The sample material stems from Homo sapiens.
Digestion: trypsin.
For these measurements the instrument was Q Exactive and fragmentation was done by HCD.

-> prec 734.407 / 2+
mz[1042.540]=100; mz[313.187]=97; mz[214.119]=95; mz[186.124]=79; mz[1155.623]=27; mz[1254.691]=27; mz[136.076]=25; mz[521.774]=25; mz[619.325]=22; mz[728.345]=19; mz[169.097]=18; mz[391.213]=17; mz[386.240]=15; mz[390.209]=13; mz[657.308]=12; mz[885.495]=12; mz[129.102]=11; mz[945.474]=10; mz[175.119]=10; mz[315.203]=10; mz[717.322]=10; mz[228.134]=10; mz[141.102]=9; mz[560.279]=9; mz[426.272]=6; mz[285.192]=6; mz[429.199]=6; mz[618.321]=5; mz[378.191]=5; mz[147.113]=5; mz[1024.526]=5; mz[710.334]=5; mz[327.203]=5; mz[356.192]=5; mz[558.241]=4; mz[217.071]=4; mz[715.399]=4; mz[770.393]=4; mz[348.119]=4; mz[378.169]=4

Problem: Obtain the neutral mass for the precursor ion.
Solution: Taking the proton mass 1.00728 off the m/z and then multiplying by 2 gives 1466.799 Da.

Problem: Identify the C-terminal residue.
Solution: It is lysine (K).

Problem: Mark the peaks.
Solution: 147.113 [y(1) +K] | 315.203 [y(3) +PA] | 386.240 [y(4) +A] | 715.399 [y(7) +TEV] | 1042.540 [y(10) +PTE] | 521.774 [y(10)^2] | 1155.623 [y(11) +L] | 1254.691 [y(12) +V] | 214.119 [b(2) +NV] | 313.187 [b(3) +V] | 426.272 [b(4) +L] | 129.102 [y(1)-H2O] | 1024.526 [y(10)-H2O] | 186.124 [a(2)] | 285.192 [a(3)] | 141.102 [AP-CO internal] | 169.097 [AP internal] | 429.199 [PTET internal] | 558.241 [PTETE internal] | 657.308 [PTETEV internal]

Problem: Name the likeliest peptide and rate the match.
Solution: NVVLPTETEVAPAK
Confidence: 99%

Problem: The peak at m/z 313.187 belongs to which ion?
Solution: m/z 313.187 is labelled b(3), which refers to the first 3 residues (NVV), charge 1+.

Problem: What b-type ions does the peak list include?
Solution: b2, b3 and b4.

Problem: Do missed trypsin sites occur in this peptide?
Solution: It has none.

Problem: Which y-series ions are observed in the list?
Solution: y1, y3, y4, y7, y10, y11 and y12.